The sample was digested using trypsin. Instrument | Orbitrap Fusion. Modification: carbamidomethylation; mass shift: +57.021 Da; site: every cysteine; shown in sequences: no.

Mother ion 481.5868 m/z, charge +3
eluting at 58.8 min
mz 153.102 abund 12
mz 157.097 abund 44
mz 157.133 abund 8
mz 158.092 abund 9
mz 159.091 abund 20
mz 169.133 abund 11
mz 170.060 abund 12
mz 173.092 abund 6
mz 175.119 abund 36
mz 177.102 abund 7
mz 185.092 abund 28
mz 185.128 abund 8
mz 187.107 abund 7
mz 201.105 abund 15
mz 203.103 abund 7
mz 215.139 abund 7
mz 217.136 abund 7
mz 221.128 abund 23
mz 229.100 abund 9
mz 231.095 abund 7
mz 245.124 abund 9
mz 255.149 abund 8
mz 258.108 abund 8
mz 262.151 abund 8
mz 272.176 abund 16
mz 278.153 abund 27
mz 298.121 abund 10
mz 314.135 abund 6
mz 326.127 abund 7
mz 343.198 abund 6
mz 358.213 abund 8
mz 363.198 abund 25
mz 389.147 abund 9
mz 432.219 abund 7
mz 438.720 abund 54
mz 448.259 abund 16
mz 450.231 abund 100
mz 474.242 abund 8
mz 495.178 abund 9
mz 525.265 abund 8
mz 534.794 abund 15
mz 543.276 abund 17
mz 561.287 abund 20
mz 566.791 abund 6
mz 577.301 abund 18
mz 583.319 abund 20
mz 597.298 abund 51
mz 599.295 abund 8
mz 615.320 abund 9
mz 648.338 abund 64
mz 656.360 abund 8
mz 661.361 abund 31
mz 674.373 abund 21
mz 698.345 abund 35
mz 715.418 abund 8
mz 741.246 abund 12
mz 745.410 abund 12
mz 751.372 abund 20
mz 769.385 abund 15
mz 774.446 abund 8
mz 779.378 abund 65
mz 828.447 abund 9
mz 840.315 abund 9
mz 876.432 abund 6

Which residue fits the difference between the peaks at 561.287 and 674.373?
Between the peaks lies a gap of 113.086, matching leucine or isoleucine (L/I), for which the residue mass is 113.084.

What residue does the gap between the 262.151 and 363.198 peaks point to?
Subtraction gives 101.047, which matches the residue mass of threonine (T) (101.048).

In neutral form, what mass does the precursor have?
1441.739 Da, i.e. (m/z − 1.00728) × 3.

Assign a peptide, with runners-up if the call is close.
KTETTLATFSTSR [99%]

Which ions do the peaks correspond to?
y1 (175.119), y2 (262.151), y3 (363.198), y4 (450.231), y5 (597.298), y6 (698.345), y7 (769.385), b5 (561.287), b6 (674.373), b7 (745.410), y1-NH3 (158.092), y2-NH3 (245.124), y4-H2O (432.219), y7-H2O (751.372), b5-H2O (543.276), b6-H2O (656.360), b8-H2O (828.447)